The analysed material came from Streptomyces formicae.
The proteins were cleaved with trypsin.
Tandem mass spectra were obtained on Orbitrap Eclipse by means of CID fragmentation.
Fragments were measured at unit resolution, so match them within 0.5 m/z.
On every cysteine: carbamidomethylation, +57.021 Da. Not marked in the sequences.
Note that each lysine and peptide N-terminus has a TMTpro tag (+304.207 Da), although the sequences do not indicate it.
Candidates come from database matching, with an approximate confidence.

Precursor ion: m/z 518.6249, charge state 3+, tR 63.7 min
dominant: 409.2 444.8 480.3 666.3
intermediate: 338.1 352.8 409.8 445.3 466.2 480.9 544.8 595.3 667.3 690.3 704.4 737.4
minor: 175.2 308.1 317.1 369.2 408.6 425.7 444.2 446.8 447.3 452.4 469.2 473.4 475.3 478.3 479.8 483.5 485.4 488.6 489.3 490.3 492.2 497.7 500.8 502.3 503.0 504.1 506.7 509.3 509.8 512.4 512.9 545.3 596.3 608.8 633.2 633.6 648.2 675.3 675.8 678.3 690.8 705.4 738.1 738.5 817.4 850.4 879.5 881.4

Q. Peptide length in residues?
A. It contains 12 residues.

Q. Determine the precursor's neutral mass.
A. Neutral mass = 3 × (m/z − 1.00728) = 1552.853 Da.

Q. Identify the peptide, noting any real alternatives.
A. AVSAAIAAEQYR
Match confidence: 99%
Next best: none

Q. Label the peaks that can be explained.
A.
b7 2+ 444.8
y5 666.3
b6 2+ 409.2
b8 2+ 480.3
y4 595.3
y6 737.4
b5 704.4
b5 2+ 352.8
y3 466.2
b9 2+ 544.8
y2 338.1
b11 2+ 690.3
y5 isotope 667.3
y4 isotope 596.3
y7 2+ 425.7
b6 817.4
a2 447.3
b5 isotope 705.4
b10 2+ 608.8
y6 2+ 369.2
y1 175.2
y7 850.4
b2 475.3

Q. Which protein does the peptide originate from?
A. Regulatory protein (KY5_5833, A0A291QGL9), residues 121 to 132.

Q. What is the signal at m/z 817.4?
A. What appears at m/z 817.4 is b6, namely the first 6 residues (AVSAAI), charge 1+.

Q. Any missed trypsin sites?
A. Missed cleavages: none.